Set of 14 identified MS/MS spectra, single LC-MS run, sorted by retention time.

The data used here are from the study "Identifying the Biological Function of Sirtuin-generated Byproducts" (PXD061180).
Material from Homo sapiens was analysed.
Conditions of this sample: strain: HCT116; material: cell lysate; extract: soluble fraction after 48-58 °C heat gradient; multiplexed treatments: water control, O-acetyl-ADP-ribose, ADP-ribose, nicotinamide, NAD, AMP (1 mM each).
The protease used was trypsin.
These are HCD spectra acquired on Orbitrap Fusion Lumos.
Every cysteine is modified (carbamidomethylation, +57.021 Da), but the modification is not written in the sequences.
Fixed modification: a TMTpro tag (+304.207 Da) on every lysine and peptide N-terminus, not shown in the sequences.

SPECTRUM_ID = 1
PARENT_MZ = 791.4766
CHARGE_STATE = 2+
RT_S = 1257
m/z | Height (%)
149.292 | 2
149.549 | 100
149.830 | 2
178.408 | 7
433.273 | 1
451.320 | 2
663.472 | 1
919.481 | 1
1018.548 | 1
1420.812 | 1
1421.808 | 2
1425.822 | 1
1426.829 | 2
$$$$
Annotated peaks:
433.273 → b1
451.320 → y1
663.472 → y3
919.481 → b7
1018.548 → b8
Rank 1: QATAAGDVIK
Confidence: very likely, 90%
Monoisotopic mass: 1580.9383 Da; Explained intensity: 5%

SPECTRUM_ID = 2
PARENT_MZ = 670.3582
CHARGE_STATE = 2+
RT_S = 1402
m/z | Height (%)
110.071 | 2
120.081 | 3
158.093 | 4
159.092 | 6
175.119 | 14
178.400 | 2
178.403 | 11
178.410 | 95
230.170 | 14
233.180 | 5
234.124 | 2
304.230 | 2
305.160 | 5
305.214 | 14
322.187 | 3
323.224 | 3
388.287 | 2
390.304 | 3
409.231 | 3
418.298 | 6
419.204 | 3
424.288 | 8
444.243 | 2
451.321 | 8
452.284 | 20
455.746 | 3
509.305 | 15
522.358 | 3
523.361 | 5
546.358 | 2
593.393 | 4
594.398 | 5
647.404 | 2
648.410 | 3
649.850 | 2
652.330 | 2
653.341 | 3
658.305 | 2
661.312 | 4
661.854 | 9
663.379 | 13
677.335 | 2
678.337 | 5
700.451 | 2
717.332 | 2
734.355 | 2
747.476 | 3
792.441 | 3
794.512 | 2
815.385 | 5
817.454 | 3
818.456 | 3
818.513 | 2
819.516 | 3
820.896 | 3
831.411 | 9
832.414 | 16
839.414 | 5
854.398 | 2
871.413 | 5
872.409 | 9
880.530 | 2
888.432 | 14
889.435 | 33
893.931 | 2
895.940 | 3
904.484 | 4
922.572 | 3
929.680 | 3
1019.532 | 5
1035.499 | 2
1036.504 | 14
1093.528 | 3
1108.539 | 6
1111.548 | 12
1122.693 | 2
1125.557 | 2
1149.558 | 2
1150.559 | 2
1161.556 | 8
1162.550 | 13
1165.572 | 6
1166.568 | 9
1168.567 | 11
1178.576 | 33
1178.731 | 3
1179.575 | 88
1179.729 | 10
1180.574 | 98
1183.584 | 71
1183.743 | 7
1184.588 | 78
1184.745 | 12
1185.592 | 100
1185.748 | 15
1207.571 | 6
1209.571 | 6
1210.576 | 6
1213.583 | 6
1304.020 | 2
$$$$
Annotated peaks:
120.081 → immonium F
158.093 → y1-17
175.119 → y1
305.160 → y2-17
305.214 → cleaved tag
322.187 → y2
419.204 → y3-17
424.288 → a1
452.284 → b1
509.305 → b2
663.379 → b4
677.335 → y6
717.332 → y7-17
734.355 → y7
817.454 → b6
831.411 → y8
871.413 → y9-17
888.432 → y9
904.484 → b7
Rank 1: FGPGPGSNFR
Confidence: very likely, 90%
Monoisotopic mass: 1338.7005 Da; Explained intensity: 13%

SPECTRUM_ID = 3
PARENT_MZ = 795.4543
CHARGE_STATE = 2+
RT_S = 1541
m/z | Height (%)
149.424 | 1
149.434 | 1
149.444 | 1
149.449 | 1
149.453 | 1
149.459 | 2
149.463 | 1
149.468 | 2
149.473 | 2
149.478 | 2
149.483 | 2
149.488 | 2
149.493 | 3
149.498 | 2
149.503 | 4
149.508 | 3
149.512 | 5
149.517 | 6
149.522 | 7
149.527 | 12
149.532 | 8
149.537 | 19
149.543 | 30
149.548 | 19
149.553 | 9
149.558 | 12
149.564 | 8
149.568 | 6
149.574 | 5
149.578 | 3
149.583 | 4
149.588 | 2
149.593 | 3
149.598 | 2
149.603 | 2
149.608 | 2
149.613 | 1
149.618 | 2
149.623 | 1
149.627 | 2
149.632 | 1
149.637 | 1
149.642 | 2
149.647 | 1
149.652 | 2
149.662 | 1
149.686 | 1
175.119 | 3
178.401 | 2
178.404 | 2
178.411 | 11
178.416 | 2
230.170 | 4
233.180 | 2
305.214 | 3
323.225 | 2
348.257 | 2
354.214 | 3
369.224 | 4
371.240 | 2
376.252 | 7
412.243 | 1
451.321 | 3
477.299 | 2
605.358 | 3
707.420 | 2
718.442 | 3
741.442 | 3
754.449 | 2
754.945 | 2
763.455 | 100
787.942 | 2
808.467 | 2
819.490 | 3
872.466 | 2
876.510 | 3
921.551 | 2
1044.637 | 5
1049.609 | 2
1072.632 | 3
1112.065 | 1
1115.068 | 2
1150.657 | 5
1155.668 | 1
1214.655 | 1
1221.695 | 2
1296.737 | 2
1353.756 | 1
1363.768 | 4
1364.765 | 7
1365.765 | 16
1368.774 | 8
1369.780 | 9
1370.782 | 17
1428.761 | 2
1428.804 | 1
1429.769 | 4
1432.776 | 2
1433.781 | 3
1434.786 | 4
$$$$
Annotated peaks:
175.119 → y1
305.214 → cleaved tag
348.257 → a1
354.214 → y3-17
371.240 → y3
376.252 → b1
477.299 → b2
605.358 → b3
707.420 → y7-64
718.442 → b4
763.455 → parent-64^2+
808.467 → y8-64
819.490 → b5
872.466 → y8
876.510 → b6
921.551 → y9-64
1044.637 → a8
1049.609 → y10-64
1072.632 → b8
1150.657 → y11-64
1155.668 → b9-64
1214.655 → y11
Rank 1: ATQLTGPVM[Oxidation]PVR
Confidence: very likely, 90%
Monoisotopic mass: 1588.8932 Da; Explained intensity: 32%

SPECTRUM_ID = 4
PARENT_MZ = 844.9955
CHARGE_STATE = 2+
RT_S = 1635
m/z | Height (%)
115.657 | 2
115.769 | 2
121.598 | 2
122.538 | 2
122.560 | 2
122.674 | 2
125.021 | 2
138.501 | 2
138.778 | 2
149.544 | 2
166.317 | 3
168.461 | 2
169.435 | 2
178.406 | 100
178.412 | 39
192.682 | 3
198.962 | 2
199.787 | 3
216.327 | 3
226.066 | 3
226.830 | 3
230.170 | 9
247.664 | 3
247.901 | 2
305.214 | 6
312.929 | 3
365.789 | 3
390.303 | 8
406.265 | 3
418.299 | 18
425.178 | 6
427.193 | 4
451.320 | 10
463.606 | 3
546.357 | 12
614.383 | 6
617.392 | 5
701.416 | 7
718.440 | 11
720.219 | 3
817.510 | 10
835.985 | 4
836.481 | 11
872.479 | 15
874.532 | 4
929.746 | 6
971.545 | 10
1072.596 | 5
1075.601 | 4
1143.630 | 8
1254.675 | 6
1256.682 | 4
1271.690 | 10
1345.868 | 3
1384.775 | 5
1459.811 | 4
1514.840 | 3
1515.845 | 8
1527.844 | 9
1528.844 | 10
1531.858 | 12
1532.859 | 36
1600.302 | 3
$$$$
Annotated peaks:
305.214 → cleaved tag
390.303 → a1
418.299 → b1
451.320 → y1
546.357 → b2
614.383 → y2
617.392 → b3
701.416 → y3
718.440 → b4
817.510 → b5
835.985 → parent-18^2+
836.481 → parent-17^2+
872.479 → y5
874.532 → b6
971.545 → y6
1072.596 → y7
1075.601 → b8
1143.630 → y8
1254.675 → y9-17
1271.690 → y9
Rank 1: LQATVGNSYK
Confidence: near certain, 99%
Monoisotopic mass: 1687.9754 Da; Explained intensity: 34%

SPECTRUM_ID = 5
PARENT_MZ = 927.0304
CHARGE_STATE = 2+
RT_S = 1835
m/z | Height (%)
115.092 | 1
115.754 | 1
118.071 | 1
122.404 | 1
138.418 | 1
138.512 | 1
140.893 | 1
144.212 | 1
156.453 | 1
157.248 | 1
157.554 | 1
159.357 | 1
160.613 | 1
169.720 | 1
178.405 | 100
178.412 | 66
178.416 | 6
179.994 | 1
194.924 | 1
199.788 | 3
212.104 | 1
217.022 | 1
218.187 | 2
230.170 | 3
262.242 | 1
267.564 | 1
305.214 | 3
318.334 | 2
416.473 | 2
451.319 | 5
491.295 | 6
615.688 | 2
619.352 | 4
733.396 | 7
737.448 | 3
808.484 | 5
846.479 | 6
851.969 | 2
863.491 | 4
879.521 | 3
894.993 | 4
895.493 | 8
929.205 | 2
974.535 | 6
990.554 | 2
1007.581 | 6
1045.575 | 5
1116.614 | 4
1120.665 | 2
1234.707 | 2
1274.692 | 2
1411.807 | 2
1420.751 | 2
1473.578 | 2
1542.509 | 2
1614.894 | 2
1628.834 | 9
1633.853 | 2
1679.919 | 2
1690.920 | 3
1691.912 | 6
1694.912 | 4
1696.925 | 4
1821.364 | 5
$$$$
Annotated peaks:
305.214 → cleaved tag
451.319 → y1
491.295 → b1
619.352 → b2
733.396 → b3
737.448 → y4
808.484 → y5
846.479 → b4
879.521 → y6
974.535 → b5
990.554 → y7-17
1007.581 → y7
1045.575 → b6
1116.614 → b7
1120.665 → y8
1234.707 → y9
1274.692 → b9
Rank 1: WQNIQAAGTQK
Confidence: near certain, 99%
Monoisotopic mass: 1852.0452 Da; Explained intensity: 21%

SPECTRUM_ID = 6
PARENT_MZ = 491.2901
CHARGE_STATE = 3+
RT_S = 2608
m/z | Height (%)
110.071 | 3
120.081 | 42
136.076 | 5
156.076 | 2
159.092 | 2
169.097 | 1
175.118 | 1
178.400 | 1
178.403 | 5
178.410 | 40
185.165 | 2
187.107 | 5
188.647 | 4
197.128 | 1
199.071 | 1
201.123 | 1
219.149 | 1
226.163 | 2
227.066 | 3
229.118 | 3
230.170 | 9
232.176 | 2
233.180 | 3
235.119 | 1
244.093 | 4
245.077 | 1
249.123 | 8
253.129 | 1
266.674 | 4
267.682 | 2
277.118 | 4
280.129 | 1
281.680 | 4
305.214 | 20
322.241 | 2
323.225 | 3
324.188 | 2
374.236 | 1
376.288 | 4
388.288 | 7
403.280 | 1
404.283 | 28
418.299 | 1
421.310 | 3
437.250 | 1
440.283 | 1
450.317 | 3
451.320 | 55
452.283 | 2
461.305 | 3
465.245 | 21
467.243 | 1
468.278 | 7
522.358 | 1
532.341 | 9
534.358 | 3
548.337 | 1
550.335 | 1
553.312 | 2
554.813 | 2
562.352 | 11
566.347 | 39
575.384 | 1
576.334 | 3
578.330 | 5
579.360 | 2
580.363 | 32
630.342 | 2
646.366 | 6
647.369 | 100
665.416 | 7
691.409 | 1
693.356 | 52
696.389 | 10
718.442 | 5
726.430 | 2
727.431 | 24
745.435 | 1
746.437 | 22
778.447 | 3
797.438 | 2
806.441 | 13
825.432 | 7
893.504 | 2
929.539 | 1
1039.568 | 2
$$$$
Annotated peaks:
226.163 → y1^2+
305.214 → cleaved tag
437.250 → a1
451.320 → y1
465.245 → b1
548.337 → y2-18
550.335 → a2
566.347 → y2
578.330 → b2
665.416 → y3
693.356 → b3
778.447 → a4
806.441 → b4
Rank 1: CLDLVDK picked at isotope +1
Confidence: near certain, 99%
Monoisotopic mass: 1469.8409 Da; Explained intensity: 31%

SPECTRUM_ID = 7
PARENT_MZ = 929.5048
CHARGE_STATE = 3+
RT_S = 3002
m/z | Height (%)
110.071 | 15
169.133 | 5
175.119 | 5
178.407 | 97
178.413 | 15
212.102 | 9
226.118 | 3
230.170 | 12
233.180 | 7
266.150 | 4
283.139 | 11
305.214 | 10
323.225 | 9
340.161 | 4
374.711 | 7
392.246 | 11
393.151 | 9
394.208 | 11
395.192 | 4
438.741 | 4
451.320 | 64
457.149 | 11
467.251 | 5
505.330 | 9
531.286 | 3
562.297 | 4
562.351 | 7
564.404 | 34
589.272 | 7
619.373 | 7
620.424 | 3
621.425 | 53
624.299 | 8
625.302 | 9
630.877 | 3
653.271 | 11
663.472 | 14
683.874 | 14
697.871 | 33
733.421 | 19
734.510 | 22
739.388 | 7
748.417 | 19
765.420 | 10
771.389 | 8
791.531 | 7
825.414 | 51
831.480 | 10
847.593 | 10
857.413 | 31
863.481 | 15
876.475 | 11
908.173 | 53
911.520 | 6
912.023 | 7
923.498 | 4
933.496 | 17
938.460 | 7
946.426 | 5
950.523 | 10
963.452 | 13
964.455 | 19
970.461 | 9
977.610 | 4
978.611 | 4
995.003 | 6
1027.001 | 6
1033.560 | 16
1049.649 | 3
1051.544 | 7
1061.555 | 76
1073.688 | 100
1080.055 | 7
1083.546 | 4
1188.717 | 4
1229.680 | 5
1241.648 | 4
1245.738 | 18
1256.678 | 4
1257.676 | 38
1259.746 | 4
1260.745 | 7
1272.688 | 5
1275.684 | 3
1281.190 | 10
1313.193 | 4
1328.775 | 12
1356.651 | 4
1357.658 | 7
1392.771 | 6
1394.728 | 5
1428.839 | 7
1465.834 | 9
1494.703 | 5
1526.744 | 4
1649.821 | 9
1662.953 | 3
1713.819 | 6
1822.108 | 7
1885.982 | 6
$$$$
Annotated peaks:
110.071 → immonium H
226.118 → internal QP
283.139 → internal GQP
305.214 → cleaved tag
392.246 → b1
451.320 → y1
457.149 → internal HM[Oxidation]GD
505.330 → b2
562.351 → b3
564.404 → y2
619.373 → b4
621.425 → y3
653.271 → internal PVHM[Oxidation]GD
697.871 → b11^2+
733.421 → y11-64^2+
734.510 → y4
748.417 → b5
765.420 → y11^2+
771.389 → b12^2+
831.480 → y13-64^2+
847.593 → y5
857.413 → b14^2+
863.481 → y13^2+
876.475 → b6
908.173 → parent-64^3+
923.498 → parent-18^3+
933.496 → b7
970.461 → b16^2+
1027.001 → b17^2+
1033.560 → a8
1061.555 → b8
1073.688 → y7
1083.546 → b18^2+
1188.717 → y8
1229.680 → a10
1245.738 → y9
1257.676 → b10
1328.775 → y10-64
1392.771 → y10
1394.728 → b11
1465.834 → y11-64
1649.821 → b14-64
1713.819 → b14
Rank 1: SLGGEQGQPVHM[Oxidation]GDPELLGIK
Confidence: near certain, 99%
Monoisotopic mass: 2785.4930 Da; Explained intensity: 62%

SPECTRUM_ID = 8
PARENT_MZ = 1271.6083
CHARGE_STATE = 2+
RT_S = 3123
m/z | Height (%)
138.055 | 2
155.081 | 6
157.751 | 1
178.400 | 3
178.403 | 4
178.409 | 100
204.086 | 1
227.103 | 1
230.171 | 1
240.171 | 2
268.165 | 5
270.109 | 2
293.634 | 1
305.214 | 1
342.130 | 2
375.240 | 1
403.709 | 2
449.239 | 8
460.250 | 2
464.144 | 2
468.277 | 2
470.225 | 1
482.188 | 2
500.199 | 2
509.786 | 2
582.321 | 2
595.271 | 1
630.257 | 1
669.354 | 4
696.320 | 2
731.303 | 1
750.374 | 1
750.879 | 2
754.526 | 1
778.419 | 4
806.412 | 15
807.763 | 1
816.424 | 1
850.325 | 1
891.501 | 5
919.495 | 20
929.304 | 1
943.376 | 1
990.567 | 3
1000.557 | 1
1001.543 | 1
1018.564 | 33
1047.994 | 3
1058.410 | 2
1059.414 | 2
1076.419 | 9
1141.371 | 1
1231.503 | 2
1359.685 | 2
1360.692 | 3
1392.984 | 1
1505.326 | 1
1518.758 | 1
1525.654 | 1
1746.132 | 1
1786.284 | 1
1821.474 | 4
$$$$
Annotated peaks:
268.165 → internal PGI
270.109 → internal DPG
305.214 → cleaved tag
342.130 → internal PED
449.239 → y4
464.144 → internal TCSD
468.277 → b1
500.199 → internal PEDGT
582.321 → b2
669.354 → b3
750.374 → b11-18^2+
750.879 → b11-18^2+ 13C
778.419 → a4
806.412 → b4
891.501 → a5
919.495 → b5
990.567 → a6
1000.557 → b6-18
1001.543 → b6-17
1018.564 → b6
1359.685 → b9
1360.692 → b9 13C
Rank 1: YNSHLVPEDGTLTCSDPGIY
Confidence: very likely, 90%
Monoisotopic mass: 2541.2018 Da; Explained intensity: 40%

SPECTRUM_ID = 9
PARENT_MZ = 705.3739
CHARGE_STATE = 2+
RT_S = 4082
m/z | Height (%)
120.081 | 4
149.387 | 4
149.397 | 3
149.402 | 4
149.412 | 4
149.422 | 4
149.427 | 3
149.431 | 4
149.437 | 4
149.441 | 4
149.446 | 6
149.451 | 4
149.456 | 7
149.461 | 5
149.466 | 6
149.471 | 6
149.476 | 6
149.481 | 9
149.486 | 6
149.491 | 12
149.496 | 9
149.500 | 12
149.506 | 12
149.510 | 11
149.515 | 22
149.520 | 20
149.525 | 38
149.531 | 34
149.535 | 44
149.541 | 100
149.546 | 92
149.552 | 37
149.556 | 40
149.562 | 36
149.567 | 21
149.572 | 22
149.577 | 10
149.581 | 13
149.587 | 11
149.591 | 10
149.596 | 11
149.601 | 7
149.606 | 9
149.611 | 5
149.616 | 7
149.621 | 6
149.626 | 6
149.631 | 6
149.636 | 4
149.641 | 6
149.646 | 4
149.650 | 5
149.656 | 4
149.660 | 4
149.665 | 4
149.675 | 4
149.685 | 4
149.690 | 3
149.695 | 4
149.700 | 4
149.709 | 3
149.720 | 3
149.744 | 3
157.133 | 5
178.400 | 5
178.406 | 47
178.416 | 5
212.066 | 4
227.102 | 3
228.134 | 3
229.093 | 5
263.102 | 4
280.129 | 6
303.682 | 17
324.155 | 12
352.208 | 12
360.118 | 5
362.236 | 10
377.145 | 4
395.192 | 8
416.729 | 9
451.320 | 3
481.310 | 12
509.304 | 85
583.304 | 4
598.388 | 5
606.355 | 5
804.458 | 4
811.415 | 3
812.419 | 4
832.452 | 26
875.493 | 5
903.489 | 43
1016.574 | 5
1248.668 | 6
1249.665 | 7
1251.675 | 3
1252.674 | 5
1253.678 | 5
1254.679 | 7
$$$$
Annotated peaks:
120.081 → immonium F
263.102 → y2-17
280.129 → y2
362.236 → b1
377.145 → y3-17
481.310 → a2
509.304 → b2
606.355 → b3
804.458 → a5
832.452 → b5
875.493 → a6
903.489 → b6
1016.574 → b7
Rank 1: GFPPEAINNF
Confidence: near certain, 99%
Monoisotopic mass: 1408.7312 Da; Explained intensity: 17%

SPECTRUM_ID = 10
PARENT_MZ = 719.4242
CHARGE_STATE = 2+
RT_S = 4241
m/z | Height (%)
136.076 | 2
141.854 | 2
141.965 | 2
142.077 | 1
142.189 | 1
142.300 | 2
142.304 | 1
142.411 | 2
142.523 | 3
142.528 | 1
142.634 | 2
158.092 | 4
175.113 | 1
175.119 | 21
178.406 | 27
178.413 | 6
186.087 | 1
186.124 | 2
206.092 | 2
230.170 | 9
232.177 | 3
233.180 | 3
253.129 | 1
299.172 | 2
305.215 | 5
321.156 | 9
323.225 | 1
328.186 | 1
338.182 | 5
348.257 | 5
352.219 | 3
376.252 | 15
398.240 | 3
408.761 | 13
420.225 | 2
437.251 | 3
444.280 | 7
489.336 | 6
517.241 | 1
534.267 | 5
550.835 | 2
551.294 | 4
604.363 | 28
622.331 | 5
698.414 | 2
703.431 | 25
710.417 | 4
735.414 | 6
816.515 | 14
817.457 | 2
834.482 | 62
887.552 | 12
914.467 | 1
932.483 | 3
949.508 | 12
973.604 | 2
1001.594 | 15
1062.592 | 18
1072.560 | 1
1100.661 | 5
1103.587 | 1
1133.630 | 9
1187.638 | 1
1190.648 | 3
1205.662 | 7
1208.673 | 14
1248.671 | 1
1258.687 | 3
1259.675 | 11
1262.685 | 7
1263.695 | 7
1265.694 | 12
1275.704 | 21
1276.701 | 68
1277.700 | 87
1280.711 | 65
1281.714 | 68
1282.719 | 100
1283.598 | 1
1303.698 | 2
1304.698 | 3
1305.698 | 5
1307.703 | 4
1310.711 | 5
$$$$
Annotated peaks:
136.076 → immonium Y
158.092 → y1-17
175.119 → y1
299.172 → internal LAN
305.215 → cleaved tag
321.156 → y2-17
328.186 → internal LDV
338.182 → y2
348.257 → a1
376.252 → b1
398.240 → internal VLAN
420.225 → y3-17
437.251 → y3
489.336 → b2
534.267 → y4-17
551.294 → y4
604.363 → b3
622.331 → y5
703.431 → b4
710.417 → parent-18^2+
735.414 → y6
816.515 → b5
817.457 → y7-17
834.482 → y7
887.552 → b6
932.483 → y8-17
949.508 → y8
973.604 → a7
1001.594 → b7
1062.592 → y9
1100.661 → b8
Rank 1: ALDVLANVYR
Confidence: near certain, 99%
Monoisotopic mass: 1436.8312 Da; Explained intensity: 33%

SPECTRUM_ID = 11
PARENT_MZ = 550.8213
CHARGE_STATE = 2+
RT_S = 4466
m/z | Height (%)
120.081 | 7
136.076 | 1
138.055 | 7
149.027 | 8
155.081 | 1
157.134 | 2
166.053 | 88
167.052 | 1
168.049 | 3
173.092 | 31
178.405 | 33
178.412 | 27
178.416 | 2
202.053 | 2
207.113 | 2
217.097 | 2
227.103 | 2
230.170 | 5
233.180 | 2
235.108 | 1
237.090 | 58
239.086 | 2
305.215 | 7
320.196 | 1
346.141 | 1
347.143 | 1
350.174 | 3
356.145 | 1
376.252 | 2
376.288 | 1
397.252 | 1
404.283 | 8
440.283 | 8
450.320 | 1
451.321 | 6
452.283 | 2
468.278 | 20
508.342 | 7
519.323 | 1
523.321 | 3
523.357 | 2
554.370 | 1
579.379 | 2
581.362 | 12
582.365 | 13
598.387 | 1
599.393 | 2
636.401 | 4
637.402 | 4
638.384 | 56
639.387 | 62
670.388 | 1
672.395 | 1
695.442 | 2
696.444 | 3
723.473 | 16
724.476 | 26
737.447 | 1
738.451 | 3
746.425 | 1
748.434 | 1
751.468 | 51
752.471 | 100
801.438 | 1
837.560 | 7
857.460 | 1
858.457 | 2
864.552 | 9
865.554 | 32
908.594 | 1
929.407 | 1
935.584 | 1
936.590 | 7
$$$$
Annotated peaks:
136.076 → immonium Y
166.053 → y1
173.092 → y2-64
237.090 → y2
305.215 → cleaved tag
350.174 → y3
440.283 → a1
468.278 → b1
581.362 → b2
638.384 → b3
723.473 → a4
751.468 → b4
864.552 → b5
935.584 → b6
Rank 1: YLGLLAM[Oxidation]
Confidence: near certain, 99%
Monoisotopic mass: 1099.6272 Da; Explained intensity: 46%

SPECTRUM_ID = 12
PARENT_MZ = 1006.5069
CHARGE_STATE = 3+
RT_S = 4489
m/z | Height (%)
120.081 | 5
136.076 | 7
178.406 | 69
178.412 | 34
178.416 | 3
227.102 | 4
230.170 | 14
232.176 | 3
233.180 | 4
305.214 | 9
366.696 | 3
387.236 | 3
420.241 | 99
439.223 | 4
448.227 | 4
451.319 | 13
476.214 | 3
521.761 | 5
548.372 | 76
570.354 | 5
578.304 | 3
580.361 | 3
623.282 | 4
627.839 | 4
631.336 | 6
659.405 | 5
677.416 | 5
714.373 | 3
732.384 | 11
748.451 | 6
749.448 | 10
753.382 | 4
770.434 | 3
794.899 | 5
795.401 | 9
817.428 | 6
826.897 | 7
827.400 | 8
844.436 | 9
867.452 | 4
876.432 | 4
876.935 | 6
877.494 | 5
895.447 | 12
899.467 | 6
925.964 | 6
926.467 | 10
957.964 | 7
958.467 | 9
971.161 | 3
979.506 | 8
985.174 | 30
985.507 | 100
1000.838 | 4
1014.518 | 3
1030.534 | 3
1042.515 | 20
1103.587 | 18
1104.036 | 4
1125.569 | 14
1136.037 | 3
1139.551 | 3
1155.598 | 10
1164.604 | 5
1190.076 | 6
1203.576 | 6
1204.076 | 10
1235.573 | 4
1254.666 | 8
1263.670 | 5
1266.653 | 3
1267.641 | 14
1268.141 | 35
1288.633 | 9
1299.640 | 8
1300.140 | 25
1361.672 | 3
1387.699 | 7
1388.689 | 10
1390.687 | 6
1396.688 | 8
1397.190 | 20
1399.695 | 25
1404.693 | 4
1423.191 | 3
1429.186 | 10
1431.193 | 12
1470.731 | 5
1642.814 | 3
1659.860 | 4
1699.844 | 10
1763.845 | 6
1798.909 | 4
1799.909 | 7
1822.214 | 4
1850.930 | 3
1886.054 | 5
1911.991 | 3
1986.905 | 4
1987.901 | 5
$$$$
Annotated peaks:
120.081 → immonium F
136.076 → immonium Y
305.214 → cleaved tag
420.241 → b1
451.319 → y1
476.214 → internal PNTY
548.372 → y2
623.282 → internal PNTYF
631.336 → b3
659.405 → y3-18
677.416 → y3
714.373 → b4-18
732.384 → b4
748.451 → y4
867.452 → a5
895.447 → b5
899.467 → y5
985.174 → parent-64^3+
985.507 → parent-64^3+ 13C
1000.838 → parent-17^3+
1014.518 → a6
1042.515 → b6
1125.569 → y7
1155.598 → b7
1254.666 → b8
1267.641 → y20-64^2+
1268.141 → y20-64^2+ 13C
1288.633 → y8
1299.640 → y20^2+
1387.699 → y9
1470.731 → y10-64
1642.814 → y12-64
1699.844 → y13-64
1763.845 → y13
1798.909 → y14-64
1799.909 → y14-64 13C
1911.991 → y15-64
Rank 1: DPNTYFIVGTAM[Oxidation]VYPEEAEPK, carrying a sodium ion in place of a proton (+21.982 Da) at an undetermined site
Confidence: very likely, 90%

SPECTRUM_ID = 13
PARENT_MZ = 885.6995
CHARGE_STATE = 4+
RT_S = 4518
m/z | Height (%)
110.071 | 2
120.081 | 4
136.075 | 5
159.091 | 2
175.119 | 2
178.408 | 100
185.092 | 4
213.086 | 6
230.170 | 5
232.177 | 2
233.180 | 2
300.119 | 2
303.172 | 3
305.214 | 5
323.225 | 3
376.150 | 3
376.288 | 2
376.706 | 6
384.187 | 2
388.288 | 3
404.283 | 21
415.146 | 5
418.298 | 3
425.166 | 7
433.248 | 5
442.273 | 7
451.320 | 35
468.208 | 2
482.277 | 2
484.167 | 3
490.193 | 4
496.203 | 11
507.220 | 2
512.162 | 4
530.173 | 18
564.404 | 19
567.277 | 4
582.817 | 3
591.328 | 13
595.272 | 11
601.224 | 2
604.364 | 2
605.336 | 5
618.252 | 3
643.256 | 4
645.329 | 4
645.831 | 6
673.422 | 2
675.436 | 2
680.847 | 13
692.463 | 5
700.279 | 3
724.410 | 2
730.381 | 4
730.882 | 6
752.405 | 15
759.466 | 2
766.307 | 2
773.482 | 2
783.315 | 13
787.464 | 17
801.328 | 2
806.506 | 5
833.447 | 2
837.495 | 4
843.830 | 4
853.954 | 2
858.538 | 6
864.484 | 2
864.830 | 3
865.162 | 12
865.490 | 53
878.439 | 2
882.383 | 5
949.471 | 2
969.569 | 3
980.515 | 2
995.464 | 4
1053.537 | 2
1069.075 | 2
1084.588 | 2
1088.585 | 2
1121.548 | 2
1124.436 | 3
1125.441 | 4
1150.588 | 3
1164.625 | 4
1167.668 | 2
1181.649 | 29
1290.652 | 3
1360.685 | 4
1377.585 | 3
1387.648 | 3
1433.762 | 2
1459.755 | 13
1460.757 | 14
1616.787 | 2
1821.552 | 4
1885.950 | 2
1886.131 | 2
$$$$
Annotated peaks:
110.071 → immonium H
120.081 → immonium F
136.075 → immonium Y
300.119 → internal PSD
303.172 → b2^2+
305.214 → cleaved tag
376.150 → internal PDY
376.706 → b3^2+
415.146 → internal PSDD
425.166 → internal PPDD
433.248 → b4^2+
442.273 → b1
451.320 → y1
490.193 → internal PDYN
496.203 → internal PPDDA
530.173 → internal PSDDD
564.404 → y2
582.817 → y7-17^2+
591.328 → y7^2+
595.272 → internal PPDDAV
605.336 → b2
618.252 → internal PDYNQ
643.256 → internal PSDDDL
645.329 → b8^2+
675.436 → y3-17
680.847 → b9^2+
692.463 → y3
724.410 → a3
730.381 → b10^2+
730.882 → b10^2+ 13C
752.405 → b3
806.506 → y4
837.495 → a4
865.490 → b4
969.569 → y5
1084.588 → y6
1164.625 → y7-17
1181.649 → y7
1360.685 → b9
1459.755 → b10
1460.757 → b10 13C
Rank 1: HYFLPPDDAVPSDDDLGTVPDYNQLK
Confidence: near certain, 99%
Monoisotopic mass: 3538.7753 Da; Explained intensity: 54%

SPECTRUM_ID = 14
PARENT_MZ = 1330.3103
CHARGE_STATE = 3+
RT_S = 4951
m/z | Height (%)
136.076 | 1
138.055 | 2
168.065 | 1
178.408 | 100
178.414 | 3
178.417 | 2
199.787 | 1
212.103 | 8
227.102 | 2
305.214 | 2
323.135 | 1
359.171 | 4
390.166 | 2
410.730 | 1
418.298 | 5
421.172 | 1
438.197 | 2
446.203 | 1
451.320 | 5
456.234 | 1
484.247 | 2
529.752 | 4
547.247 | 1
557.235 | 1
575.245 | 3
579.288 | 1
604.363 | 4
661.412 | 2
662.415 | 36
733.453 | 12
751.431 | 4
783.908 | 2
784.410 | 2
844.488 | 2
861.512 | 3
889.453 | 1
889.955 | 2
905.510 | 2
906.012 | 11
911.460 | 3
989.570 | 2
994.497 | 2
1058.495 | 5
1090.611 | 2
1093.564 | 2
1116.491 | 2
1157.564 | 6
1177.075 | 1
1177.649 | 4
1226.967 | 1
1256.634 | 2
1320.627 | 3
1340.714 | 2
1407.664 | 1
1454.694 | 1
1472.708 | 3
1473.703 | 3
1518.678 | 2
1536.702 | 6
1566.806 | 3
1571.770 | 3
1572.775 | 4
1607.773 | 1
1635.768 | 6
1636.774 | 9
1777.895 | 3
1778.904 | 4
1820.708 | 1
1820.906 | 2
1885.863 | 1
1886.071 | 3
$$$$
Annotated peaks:
136.076 → immonium Y
305.214 → cleaved tag
359.171 → internal PNF
390.166 → internal PEY
418.298 → b1
438.197 → internal EPNP
446.203 → internal PNFS
451.320 → y1
575.245 → internal PNFSE
604.363 → b3
662.415 → y3
733.453 → y4
751.431 → b4
783.908 → y11^2+
784.410 → y11^2+ 13C
844.488 → y5-17
861.512 → y5
889.453 → y13^2+
889.955 → y13^2+ 13C
911.460 → b5
989.570 → y6
994.497 → b6-64
1058.495 → b6
1090.611 → y7
1093.564 → b7-64
1157.564 → b7
1177.649 → y8
1256.634 → b8-64
1320.627 → b8
1340.714 → y9
1407.664 → b9
1472.708 → b10-64
1473.703 → b10-64 13C
1536.702 → b10
1566.806 → y11
1571.770 → b11-64
1572.775 → b11-64 13C
1607.773 → a11
1635.768 → b11
1636.774 → b11 13C
1777.895 → y13
1778.904 → y13 13C
Rank 1: IGEFCM[Oxidation]VYSEVPNFSEPNPEYSTQQAPNK picked at isotope +2
Confidence: very likely, 95%
Monoisotopic mass: 3985.9000 Da; Explained intensity: 52%